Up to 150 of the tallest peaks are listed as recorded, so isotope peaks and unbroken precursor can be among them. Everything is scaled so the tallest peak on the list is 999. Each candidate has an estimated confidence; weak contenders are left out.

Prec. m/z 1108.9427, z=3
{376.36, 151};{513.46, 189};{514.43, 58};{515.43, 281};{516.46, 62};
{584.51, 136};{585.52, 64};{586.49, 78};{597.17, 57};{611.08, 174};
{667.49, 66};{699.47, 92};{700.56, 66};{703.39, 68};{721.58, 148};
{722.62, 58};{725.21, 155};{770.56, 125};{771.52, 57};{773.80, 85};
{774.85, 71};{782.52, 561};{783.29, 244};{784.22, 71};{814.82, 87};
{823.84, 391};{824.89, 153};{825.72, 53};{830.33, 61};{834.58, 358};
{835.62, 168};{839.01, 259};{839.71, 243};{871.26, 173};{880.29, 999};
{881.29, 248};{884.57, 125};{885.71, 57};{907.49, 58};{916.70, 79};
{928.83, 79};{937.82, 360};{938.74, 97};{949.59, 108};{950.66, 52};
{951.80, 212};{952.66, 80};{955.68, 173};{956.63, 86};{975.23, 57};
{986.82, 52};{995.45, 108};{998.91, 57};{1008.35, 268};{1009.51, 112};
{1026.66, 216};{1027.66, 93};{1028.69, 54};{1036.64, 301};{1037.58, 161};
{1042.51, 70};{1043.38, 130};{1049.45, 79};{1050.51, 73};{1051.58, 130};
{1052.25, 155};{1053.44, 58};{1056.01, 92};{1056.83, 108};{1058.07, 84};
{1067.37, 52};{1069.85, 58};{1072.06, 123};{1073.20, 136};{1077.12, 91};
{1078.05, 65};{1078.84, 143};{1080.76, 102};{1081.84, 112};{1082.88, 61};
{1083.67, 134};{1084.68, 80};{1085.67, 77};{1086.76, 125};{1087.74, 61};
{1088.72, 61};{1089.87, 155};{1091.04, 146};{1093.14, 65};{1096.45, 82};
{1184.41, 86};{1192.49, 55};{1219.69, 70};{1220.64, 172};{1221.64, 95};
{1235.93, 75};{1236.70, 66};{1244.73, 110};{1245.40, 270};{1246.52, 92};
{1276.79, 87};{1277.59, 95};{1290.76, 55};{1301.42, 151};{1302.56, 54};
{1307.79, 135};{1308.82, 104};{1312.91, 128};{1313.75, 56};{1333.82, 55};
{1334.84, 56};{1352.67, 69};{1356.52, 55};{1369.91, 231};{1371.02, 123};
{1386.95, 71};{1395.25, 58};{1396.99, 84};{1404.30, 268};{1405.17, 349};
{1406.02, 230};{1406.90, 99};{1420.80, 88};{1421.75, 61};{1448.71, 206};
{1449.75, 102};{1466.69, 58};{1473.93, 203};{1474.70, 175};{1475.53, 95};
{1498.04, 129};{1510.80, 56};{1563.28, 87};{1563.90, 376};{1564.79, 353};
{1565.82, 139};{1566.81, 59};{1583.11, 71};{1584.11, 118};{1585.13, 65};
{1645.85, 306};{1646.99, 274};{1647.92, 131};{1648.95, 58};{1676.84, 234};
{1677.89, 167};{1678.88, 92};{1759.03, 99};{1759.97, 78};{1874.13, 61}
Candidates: no reliable match
Observed mass: 3323.806 Da

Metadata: Sample origin: Mus musculus. Sample details: method: TMT labelled, phosphopeptide enrichment, LC-MS/MS. Peptides were generated by digestion with trypsin. Ion dissociation was performed by CID. MS2 resolution: low (0.5 m/z tolerance).